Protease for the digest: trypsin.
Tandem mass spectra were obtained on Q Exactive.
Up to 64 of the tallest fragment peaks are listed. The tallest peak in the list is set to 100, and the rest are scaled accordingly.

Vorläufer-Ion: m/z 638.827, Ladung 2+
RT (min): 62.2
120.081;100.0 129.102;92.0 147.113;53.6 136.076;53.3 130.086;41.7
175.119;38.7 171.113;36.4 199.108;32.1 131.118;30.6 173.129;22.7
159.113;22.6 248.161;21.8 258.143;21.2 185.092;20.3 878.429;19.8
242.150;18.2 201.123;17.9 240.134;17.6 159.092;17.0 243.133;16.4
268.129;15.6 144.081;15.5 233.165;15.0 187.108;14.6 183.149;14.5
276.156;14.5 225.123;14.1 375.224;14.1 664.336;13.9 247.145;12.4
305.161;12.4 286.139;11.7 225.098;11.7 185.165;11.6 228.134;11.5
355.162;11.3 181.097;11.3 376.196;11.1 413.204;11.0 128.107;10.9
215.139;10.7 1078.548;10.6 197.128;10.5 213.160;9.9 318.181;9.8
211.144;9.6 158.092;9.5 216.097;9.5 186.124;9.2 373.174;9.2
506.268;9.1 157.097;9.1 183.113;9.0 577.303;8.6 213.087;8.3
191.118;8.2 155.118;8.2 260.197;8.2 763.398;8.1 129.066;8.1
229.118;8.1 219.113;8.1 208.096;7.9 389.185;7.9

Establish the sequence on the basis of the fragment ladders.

Since the precursor at m/z 638.827 has charge 2+, its neutral mass is 1275.639 Da.

y-ion series, C-terminus onward, starting at 19.018 (water plus a proton):
y1 147.113: +128.095 = K
y2 276.156: +129.043 = E
y3 375.224: +99.068 = V
y4 506.268: +131.044 = M
y5 577.303: +71.035 = A
y6 664.336: +87.033 = S
y7 763.398: +99.062 = V
y8 878.429: +115.031 = D
y10 1078.548: +200.119 = maybe L/I + S, or T + V; order not shown
Last y -> MH+ (whole peptide): 198.10 = maybe P + T; order not shown

Starting from a proton (1.007), the b series reads from the N-terminus:
b2 199.108: +198.101 = maybe P + T; order not shown
b3 286.139: +87.031 = S

The complement of y 878.429 lies 113.09 from b 286.139: L/I

Combined: [gap 198.101]SLDVSAMVEK. These steps give only the mass of each gap. I and L are not distinguished.

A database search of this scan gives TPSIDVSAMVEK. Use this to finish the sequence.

The gap of 198.101 is TP, calculated 198.100.
The whole peptide comes to 1275.638 Da, against 1275.639 measured.

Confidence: confident
Fragment matches: 147.11: y1, 276.16: y2, 375.22: y3, 506.27: y4, 577.30: y5, 664.34: y6, 763.40: y7, 878.43: y8, 1078.55: y10, 199.11: b2, 286.14: b3, 129.10: y1-H2O, 130.09: y1-NH3, 181.10: b2-H2O, 268.13: b3-H2O, 171.11: a2, 258.14: a3, 373.17: internal-DVSA, 389.19: internal-VSAM, 413.20: internal-PSID